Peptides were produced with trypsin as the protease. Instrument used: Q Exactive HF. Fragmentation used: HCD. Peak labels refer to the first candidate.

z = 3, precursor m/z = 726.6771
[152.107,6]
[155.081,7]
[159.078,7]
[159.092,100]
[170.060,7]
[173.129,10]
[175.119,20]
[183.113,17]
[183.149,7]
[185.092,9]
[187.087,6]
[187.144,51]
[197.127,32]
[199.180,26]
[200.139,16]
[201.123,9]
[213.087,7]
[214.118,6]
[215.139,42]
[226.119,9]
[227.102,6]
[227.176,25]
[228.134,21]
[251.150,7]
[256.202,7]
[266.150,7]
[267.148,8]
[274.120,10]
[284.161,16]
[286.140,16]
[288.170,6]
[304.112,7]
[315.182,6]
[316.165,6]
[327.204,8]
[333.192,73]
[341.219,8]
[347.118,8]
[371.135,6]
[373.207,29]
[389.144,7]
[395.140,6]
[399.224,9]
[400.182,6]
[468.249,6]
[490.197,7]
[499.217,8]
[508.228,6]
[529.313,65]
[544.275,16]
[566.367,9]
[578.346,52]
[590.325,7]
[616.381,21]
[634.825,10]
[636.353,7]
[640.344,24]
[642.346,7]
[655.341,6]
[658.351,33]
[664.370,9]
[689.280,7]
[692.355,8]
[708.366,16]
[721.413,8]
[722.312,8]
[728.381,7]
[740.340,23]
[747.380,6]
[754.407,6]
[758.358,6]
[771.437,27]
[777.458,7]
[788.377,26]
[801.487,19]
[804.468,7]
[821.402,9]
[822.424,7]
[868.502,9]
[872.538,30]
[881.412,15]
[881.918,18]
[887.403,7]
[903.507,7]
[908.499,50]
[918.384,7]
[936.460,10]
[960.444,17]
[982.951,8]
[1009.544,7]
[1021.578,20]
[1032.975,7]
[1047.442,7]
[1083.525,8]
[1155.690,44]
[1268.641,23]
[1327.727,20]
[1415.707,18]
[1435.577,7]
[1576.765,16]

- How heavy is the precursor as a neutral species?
  The calculation (m/z − 1.00728) × 3 returns 2177.009 Da.

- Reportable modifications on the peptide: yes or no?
  Yes, it is modified: carbamidomethylation on C6 and carbamidomethylation on C9.

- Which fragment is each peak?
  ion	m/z
y2	333.192
y4	529.313
y5	658.351
y6	771.437
y7	908.499
y8	1021.578
y10	1268.641
y10²⁺	634.825
y11	1415.707
y11²⁺	708.366
y12²⁺	788.377
y13²⁺	881.412
y16²⁺	1032.975
b2	215.139
y2-H2O	315.182
y2-NH3	316.165
y5-H2O	640.344
y6-NH3	754.407
b2-H2O	197.127
b3-H2O	284.161
a2	187.144
int. EP	227.102
int. IH	251.150
int. C(+57.02)I	274.120
int. TSD	304.112
int. WC(+57.02)	347.118
int. SDW-H2O	371.135
int. SDW	389.144
int. C(+57.02)FS	395.140
immonium W	159.092
y13²⁺ M+1	881.918

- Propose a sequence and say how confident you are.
  ITSDWC(+57.02)FSC(+57.02)IHIEPVWK (0.99)

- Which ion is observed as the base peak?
  The peak at m/z 159.092 belongs to immonium W, i.e. the immonium ion of tryptophan.

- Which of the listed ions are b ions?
  b2.

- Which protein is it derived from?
  DnaJ homolog subfamily C member 16 (DNAJC16, Q9Y2G8), residues 166 to 182.